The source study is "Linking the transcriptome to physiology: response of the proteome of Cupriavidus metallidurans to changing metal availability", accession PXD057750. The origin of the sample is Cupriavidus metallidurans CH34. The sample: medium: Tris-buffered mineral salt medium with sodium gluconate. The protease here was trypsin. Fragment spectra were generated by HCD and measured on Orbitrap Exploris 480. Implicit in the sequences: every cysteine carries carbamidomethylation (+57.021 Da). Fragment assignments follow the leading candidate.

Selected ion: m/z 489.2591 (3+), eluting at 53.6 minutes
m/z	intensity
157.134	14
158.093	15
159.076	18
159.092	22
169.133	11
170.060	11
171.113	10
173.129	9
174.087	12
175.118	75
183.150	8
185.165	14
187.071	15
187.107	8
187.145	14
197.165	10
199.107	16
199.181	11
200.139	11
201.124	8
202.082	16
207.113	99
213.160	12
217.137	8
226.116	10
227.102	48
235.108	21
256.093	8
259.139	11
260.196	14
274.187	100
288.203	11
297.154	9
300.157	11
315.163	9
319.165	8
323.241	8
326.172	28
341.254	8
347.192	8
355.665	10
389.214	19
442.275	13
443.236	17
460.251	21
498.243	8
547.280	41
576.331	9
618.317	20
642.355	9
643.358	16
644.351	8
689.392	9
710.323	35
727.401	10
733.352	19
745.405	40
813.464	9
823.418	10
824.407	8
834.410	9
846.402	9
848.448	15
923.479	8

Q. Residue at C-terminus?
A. The residue is arginine (R).

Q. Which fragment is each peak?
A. y1 = 175.12, y2 = 274.19, y3 = 389.21, y4 = 460.25, y5 = 547.28, y6 = 618.32, y7 = 733.35, b3 = 341.25, b8 = 848.45, y1-NH3 = 158.09, b3-H2O = 323.24

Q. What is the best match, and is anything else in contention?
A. KVLSFGTDASADVR
Confidence in the match: 99%

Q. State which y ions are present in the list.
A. y1, y2, y3, y4, y5, y6 and y7.

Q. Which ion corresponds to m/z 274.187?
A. It is y2 at m/z 274.187: the last 2 residues (VR), charge 1+.

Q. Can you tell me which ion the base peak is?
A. m/z 274.187, ion y2, the last 2 residues (VR), charge 1+.

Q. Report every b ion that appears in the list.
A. b3 and b8.